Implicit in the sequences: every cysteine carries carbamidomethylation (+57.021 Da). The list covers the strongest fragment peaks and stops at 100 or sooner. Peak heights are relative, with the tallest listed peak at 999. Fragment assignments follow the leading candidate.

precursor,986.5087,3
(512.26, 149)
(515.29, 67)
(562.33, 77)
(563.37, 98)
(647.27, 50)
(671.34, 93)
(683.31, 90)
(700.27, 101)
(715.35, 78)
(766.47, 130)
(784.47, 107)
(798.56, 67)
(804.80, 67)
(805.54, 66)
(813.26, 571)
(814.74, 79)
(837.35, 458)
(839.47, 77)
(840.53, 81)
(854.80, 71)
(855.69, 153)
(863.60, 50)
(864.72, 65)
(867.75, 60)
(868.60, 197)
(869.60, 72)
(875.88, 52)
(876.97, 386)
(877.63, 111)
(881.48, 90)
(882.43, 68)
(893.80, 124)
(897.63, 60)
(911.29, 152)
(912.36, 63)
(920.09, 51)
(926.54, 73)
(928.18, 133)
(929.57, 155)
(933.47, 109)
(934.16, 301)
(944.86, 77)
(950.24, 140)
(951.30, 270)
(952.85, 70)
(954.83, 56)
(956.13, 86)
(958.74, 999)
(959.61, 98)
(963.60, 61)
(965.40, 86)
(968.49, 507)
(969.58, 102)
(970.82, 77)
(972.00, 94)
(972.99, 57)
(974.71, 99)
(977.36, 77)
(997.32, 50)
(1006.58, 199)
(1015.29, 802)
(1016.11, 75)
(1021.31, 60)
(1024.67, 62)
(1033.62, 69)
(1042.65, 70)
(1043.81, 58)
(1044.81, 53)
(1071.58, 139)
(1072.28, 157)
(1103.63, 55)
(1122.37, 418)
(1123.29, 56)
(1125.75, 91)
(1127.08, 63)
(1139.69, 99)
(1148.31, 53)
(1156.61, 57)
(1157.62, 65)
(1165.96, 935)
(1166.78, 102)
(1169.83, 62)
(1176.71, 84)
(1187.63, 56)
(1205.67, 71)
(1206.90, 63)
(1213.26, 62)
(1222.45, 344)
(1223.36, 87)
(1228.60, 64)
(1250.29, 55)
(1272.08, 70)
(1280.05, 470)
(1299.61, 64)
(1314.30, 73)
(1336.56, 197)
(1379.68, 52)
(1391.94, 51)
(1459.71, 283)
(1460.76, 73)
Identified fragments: 813.26 (y14^2), 876.97 (y15^2 +Q), 958.74 (y16^2 +Y), 1015.29 (y17^2 +L), 1071.58 (y18^2 +L), 1122.37 (y19^2 +T), 1165.96 (y20^2 +S), 1222.45 (y21^2 +L), 1280.05 (y22^2 +D), 1336.56 (y23^2 +L), 934.16 (y24^3 +Q), 515.29 (b5), 715.35 (b7 +LS), 929.57 (b9 +TL), 1042.65 (b10 +L), 1205.67 (b11 +Y), 968.49 (y8-NH3), 1187.63 (b11-H2O), 969.58 (y8-NH3 M+1), 1043.81 (b10 M+1)
ID: ASQLDLSTLLYQPEGVRTFQSPQNHK [very likely, 90%]
Mods: none
Molecular formula: C130H205N37O42
Precursor error: -0.0 ppm
Backbone bonds with an ion: 11 of 25
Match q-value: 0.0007
Measured neutral mass: 2956.504 Da
Residues the ladder does not order: A1-S2, P13-K26

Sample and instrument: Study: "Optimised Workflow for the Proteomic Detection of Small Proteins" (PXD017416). The origin of the sample is Bacillus subtilis subsp. subtilis str. 168. It compares small protein enrichment on small-pore solid phase material, alternative proteases to trypsin (Lys-C, Arg-C, chymotrypsin) and a proteogenomic search database, and applies the protocol to cells grown under 14 conditions. Experimental condition: strain: 168 trp+; material: cells (intracellular proteins); extract: Lys-C digest; method: LTQ Orbitrap Elite, CID. Protein cleavage by trypsin. Method used for fragmentation: CID. MS2 resolution: low (0.5 m/z tolerance).